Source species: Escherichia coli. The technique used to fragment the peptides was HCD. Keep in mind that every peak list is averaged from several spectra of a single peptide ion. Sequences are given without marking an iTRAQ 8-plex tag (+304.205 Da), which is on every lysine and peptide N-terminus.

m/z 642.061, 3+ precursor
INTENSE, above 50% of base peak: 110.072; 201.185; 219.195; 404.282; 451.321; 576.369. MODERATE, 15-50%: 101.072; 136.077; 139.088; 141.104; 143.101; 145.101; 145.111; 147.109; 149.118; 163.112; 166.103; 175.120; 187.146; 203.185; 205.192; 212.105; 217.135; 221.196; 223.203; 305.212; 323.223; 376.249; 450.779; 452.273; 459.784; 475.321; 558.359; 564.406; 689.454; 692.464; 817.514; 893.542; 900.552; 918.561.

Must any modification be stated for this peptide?
No, none to report.

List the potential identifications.
VATIQTLGGSGALK
Assignment confidence: 0.99

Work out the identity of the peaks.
[(451.321, "y1"), (564.406, "y2"), (692.464, "y4"), (893.542, "y7"), (404.282, "b1"), (475.321, "b2"), (576.369, "b3"), (689.454, "b4"), (817.514, "b5"), (918.561, "b6"), (558.359, "b3-H2O"), (900.552, "b6-H2O"), (101.072, "immonium Q"), (305.212, "whole tag")]